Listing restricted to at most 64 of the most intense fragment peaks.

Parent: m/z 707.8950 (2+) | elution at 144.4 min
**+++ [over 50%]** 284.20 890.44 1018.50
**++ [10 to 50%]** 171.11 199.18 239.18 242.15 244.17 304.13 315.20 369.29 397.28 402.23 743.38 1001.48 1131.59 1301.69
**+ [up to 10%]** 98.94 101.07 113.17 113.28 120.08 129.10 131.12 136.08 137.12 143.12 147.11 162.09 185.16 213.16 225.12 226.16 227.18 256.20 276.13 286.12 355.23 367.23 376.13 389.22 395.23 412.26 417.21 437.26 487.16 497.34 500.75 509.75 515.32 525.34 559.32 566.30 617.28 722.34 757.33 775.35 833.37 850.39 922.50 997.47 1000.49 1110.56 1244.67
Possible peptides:
- IGLIQFC[Nethylmaleimide]ISAPK [0.99]
Mods: N-ethylmaleimide on C7; Molecular formula: C66H107N15O17S; Intensity explained: 84%; Bond coverage: 11 of 11; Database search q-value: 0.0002; Protein match: T-complex protein 1 subunit delta (CCT4, Q9VK69); Location: 240-251; Taxon: Drosophila melanogaster
Fragment assignments: imm(Q) 101.07 | imm(F) 120.08 | y1-18 129.10 | a2 143.12 | y1 147.11 | b2 171.11 | int LI-28 199.18 | y2-18 226.16 | int LI 227.18 | int IQ 242.15 | y2 244.17 | a3 256.20 | int QF 276.13 | b3 284.20 | y3 315.20 | int LIQ 355.23 | a4 369.29 | int FC[Nethylmaleimide] 376.13 | int IQF 389.22 | b4 397.28 | y4 402.23 | int GLIQ 412.26 | a5 497.34 | y8-18^2 500.75 | y8^2 509.75 | y5 515.32 | b5 525.34 | y9^2 566.30 | int IQFC[Nethylmaleimide] 617.28 | y6 743.38 | y7 890.44 | y8-18 1000.49 | y8-17 1001.48 | y8 1018.50 | y9 1131.59 | y10 1244.67 | y11 1301.69

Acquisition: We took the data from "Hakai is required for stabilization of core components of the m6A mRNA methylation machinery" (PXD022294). Species sampled: Drosophila melanogaster. Recorded for this sample: strain: S2R+; material: cells; silac mix: Hakai knockdown (heavy) vs lacZ control knockdown (light), forward. Enzyme: trypsin. Fragment spectra were generated by HCD and measured on Q Exactive Plus.